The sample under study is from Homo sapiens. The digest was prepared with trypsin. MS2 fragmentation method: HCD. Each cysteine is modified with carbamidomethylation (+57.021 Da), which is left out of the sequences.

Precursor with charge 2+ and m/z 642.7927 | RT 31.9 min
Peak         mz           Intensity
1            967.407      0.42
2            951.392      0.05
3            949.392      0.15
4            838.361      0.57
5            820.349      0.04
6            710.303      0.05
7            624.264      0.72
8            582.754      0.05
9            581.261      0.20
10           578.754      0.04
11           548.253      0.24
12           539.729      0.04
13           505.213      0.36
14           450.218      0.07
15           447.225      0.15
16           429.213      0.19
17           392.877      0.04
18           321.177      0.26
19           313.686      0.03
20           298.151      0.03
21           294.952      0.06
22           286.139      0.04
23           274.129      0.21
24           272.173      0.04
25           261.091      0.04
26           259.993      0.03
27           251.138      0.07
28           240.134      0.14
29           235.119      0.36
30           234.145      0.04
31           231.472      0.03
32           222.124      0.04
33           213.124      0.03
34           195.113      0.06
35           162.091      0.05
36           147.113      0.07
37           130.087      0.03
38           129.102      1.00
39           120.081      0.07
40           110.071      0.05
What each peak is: 120.081: imm. F, 129.102: y(1)-H2O, 130.087: y(1)-NH3, 147.113: y(1), 162.091: a(1), 234.145: y(2), 261.091: internal-EM, 321.177: y(3), 429.213: b(3)-H2O, 447.225: b(3), 450.218: y(4), 548.253: y(10)++, 581.261: y(5), 710.303: y(6), 820.349: y(8)-H2O, 838.361: y(8), 949.392: y(9)-H2O, 967.407: y(9)
Peptide call: [Acetyl]-FKEGAEMESSK
Posterior probability: 0.99
Close rivals: none found
Modified residues: acetylation on the N-terminus | Elemental formula: C54H85N13O21S | Theoretical neutral mass: 1283.5704 Da | Precursor error: +0.4 ppm | Intensity explained: 59% | Backbone bonds with an ion: 9 of 10 | Species: Homo sapiens | Stretches of unproven order: G4-A5